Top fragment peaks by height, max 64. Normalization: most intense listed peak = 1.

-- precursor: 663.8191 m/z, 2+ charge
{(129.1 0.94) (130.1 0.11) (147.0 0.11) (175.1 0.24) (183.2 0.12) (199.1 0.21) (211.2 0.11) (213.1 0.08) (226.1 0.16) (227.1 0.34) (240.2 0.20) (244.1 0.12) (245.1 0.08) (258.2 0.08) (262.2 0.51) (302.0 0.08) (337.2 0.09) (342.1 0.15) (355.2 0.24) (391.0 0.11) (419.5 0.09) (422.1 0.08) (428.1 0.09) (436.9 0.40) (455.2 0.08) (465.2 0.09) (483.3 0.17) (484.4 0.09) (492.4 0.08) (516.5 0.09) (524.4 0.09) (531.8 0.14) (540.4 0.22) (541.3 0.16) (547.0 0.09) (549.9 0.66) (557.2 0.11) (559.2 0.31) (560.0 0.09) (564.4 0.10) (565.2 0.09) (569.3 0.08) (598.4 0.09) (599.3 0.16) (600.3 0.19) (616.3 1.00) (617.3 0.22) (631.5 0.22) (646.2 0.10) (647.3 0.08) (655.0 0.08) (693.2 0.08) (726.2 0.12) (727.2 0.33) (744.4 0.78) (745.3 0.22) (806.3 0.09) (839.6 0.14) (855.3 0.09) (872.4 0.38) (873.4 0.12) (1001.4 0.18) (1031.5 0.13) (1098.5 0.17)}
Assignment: (ac)-ADPEKQGPAESR
Reliability: 99%
Mods: acetylation on the N-terminus
Formula: C54H87N17O22
Matched intensity: 48%
Explained peaks:
  175.1 y1
  244.1 y2-H2O
  262.2 y2
  391.0 y3
  436.9 y8++
  455.2 b4
  549.9 y10++
  559.2 y5
  560.0 y5 iso1
  599.3 y6-NH3
  616.3 y6
  617.3 y6 iso1
  655.0 prec-H2O++
  693.2 b6-H2O
  744.4 y7
  745.3 y7 iso1
  872.4 y8
  873.4 y8 iso1
  1001.4 y9
  1098.5 y10

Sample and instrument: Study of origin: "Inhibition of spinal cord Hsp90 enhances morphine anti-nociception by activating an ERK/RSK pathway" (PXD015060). organism=Mus musculus. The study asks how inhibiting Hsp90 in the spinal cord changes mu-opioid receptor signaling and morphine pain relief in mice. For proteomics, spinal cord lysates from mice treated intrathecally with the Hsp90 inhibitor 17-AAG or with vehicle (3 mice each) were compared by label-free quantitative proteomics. Experimental condition: material: spinal cord lysate; extract: SDS-PAGE gel slice, in-gel trypsin digest. Run on Orbitrap Fusion Lumos. Fragments were measured at unit resolution, so match them within 0.5 m/z.